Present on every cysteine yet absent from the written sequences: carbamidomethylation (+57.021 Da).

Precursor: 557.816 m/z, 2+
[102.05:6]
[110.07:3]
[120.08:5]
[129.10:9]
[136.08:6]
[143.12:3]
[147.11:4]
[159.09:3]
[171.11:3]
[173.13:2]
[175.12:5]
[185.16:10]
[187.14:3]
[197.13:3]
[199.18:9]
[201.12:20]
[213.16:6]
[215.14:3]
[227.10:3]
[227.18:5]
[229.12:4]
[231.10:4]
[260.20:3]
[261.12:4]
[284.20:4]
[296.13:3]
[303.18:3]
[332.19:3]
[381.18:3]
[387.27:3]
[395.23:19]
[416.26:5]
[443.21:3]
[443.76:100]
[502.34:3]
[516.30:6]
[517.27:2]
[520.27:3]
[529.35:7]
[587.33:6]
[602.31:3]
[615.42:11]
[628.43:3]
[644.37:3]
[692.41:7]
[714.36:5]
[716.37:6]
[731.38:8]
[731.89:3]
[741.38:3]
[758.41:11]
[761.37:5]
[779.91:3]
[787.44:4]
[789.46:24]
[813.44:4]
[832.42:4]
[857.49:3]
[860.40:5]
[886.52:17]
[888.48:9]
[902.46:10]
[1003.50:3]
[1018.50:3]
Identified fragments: 175.12 [y1], 303.18 [y3], 416.26 [y4], 529.35 [y5], 692.41 [y6], 789.46 [y7], 395.23 [y7²⁺], 886.52 [y8], 443.76 [y8²⁺], 229.12 [b2], 201.12 [a2], 199.18 [internal II-CO], 227.18 [internal II], 261.12 [internal PY], 136.08 [imm. Y]
Best hit: DIPPYIIAGR
Assignment confidence: near certain, 99%
Next best: none in contention
Modifications: none; Formula: C52H83N13O14; Bond coverage: 7 of 9; Measured neutral mass: 1113.617 Da; Residues whose order the peaks leave open: D1-I2, A8-G9
Looks chimeric with: ITWEAPLMR, 2+, precursor 558.80. Ions: 215.14 [b2], 587.33 [y5], 716.37 [y6], 902.46 [y7], 1003.50 [y8]

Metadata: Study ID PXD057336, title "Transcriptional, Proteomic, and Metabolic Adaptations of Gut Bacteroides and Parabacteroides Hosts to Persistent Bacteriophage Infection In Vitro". Peptides were produced with trypsin as the protease. Fragment spectra were generated by HCD and measured on Orbitrap Exploris 480.